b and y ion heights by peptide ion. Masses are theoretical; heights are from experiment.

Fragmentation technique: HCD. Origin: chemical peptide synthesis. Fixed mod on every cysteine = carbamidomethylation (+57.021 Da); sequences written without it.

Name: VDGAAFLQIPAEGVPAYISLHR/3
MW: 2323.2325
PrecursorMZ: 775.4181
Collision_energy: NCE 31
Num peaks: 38
175.119 4 y1
215.103 4 b2
272.124 9 b3
312.178 3 y2
343.161 4 b4
394.724 2 y6++
414.198 3 b5
425.262 3 y3
430.243 2 y7++
478.769 36 y8++
512.294 14 y4
528.303 1 y9++
556.814 1 y10++
561.267 5 b6
621.336 1 y11++
625.378 10 y5
656.854 1 y12++
674.351 5 b7
705.380 16 y13++
761.922 6 y14++
788.441 16 y6
802.409 10 b8
825.952 1 y15++
859.478 9 y7
882.494 1 y16++
915.493 15 b9
956.531 100 y8
991.547 1 y18++
1055.600 3 y9
1083.583 1 b11
1112.621 8 y10
1212.626 1 b12
1241.664 3 y11
1269.647 3 b13
1312.701 2 y12
1368.716 1 b14
1409.754 23 y13
1522.838 1 y14

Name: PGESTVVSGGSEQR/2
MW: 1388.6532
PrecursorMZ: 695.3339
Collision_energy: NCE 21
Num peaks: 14
284.124 17 b3
303.178 14 y2
371.156 11 b4
472.204 18 b5
571.272 47 b6
633.295 62 y6
670.341 52 b7
720.327 78 y7
757.373 26 b8
819.396 100 y8
918.464 22 y9
1087.490 18 b12
1106.544 11 y11
1292.608 12 y13

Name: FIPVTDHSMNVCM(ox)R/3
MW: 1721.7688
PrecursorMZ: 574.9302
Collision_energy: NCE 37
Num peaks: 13
175.119 100 y1
261.160 61 b2
482.185 51 y3
525.718 57 y8++
581.253 45 y4
633.755 81 y10++
673.356 46 b6
683.289 50 y11++
695.296 42 y5
731.815 74 y12++
826.337 30 y6
913.369 65 y7
1050.428 35 y8

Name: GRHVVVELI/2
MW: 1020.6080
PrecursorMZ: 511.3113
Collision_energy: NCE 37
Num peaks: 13
132.102 26 y1
214.130 8 b2
225.632 12 b4++
245.186 22 y2
275.166 34 b5++
324.701 16 b6++
351.189 19 b3
389.222 11 b7++
450.257 44 b4
549.326 66 b5
648.394 32 b6
777.437 100 b7
890.521 6 b8

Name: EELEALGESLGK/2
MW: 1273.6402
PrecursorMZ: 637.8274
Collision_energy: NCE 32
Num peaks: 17
147.113 7 y1
204.134 24 y2
259.092 65 b2
317.218 13 y3
352.203 3 y7++
372.177 15 b3
404.250 31 y4
501.219 4 b4
508.785 1 y10++
533.293 8 y5
572.256 3 b5
590.314 100 y6
703.398 60 y7
742.362 1 b7
774.436 81 y8
903.478 47 y9
1016.562 28 y10

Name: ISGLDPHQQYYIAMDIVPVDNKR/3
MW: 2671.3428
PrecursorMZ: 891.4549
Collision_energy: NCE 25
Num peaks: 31
175.119 3 y1
201.123 5 b2
364.706 16 y6++
414.240 4 y7++
417.257 3 y3
470.782 3 y8++
486.256 16 b5
593.816 3 y10++
629.335 5 y11++
631.352 3 y5
651.809 14 b11++
685.877 3 y12++
708.351 7 b12++
728.405 100 y6
743.870 11 b13++
809.390 5 b14++
827.473 34 y7
866.904 35 b15++
923.446 5 b16++
940.557 10 y8
972.980 4 b17++
976.999 4 y16++
1045.528 3 y17++
1055.584 13 y9
1094.054 18 y18++
1139.548 5 b10
1186.625 6 y10
1257.662 13 y11
1302.611 9 b11
1415.695 5 b12
1486.733 3 b13

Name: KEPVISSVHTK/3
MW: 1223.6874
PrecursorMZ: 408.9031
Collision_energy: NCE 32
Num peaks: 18
147.113 37 y1
193.113 4 y3++
242.648 2 y4++
248.160 16 y2
258.145 45 b2
286.164 5 y5++
329.680 9 y6++
355.198 11 b3
385.219 42 y3
386.222 10 y7++
454.266 100 b4
484.282 17 y9++
484.288 17 y4
567.350 11 b5
571.320 26 y5
658.352 83 y6
771.436 26 y7
870.504 4 y8

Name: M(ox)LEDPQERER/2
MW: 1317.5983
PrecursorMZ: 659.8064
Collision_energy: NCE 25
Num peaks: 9
175.119 8 y1
261.127 3 b2
407.712 100 y6++
460.263 2 y3
465.225 8 y7++
505.196 21 b4
529.747 3 y8++
814.417 28 y6
1144.494 6 b9

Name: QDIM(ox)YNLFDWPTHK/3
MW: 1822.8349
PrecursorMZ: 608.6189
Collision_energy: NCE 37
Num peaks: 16
147.113 18 y1
241.640 5 y4++
244.093 12 b2
284.172 47 y2
334.679 2 y5++
357.177 11 b3
385.219 15 y3
482.272 100 y4
504.212 19 b4
667.276 8 b5
668.352 52 y5
781.319 10 b6
783.378 38 y6
930.447 27 y7
1043.531 7 y8
1157.574 4 y9

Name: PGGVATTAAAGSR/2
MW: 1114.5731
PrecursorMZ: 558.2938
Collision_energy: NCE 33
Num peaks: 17
155.081 28 b2
175.119 22 y1
212.103 52 b3
262.151 15 y2
311.171 45 b4
319.172 6 y3
382.208 20 b5
390.210 9 y4
461.247 16 y5
483.256 5 b6
532.284 19 y6
633.331 37 y7
734.379 67 y8
805.416 100 y9
904.485 7 y10
961.506 17 y11
1018.528 38 y12

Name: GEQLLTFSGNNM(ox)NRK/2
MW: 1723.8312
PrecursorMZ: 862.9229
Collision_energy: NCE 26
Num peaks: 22
147.113 4 y1
187.071 13 b2
315.130 69 b3
428.214 65 b4
541.298 32 b5
592.777 12 y10++
642.346 24 b6
649.320 21 y11++
678.335 7 y5
705.862 24 y12++
769.891 32 y13++
789.414 4 b7
789.870 3 b14++
792.378 8 y6
834.412 3 y14++
849.400 38 y7
876.446 3 b8
936.432 62 y8
1083.500 56 y9
1184.548 100 y10
1297.632 34 y11
1410.716 7 y12

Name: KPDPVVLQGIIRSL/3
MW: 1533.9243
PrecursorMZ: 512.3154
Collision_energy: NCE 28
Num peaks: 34
132.102 2 y1
219.134 2 y2
226.155 1 b2
244.663 1 y4++
269.155 1 b5++
301.205 3 y5++
318.689 5 b6++
329.716 2 y6++
341.182 3 b3
375.231 22 b7++
375.235 22 y3
393.745 9 y7++
438.235 2 b4
439.261 3 b8++
450.287 6 y8++
467.771 7 b9++
488.319 44 y4
499.821 1 y9++
524.313 2 b10++
537.303 24 b5
597.882 1 y11++
601.403 13 y5
636.372 97 b6
655.396 1 y12++
658.425 100 y6
658.906 3 b12++
702.422 2 b13++
703.922 1 y13++
749.456 37 b7
786.483 29 y7
877.514 4 b8
899.567 4 y8
934.536 10 b9
1047.620 1 b10

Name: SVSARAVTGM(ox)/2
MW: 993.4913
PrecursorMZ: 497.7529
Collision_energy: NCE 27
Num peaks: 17
166.053 22 y1
187.108 25 b2
223.075 23 y2
274.140 2 b3
324.122 20 y3
404.703 3 y8++
423.191 1 y4
454.237 1 y9++
494.228 1 y5
501.278 3 b5
572.315 3 b6
650.329 4 y6
671.383 29 b7
721.366 8 y7
772.431 22 b8
808.398 100 y8
829.453 16 b9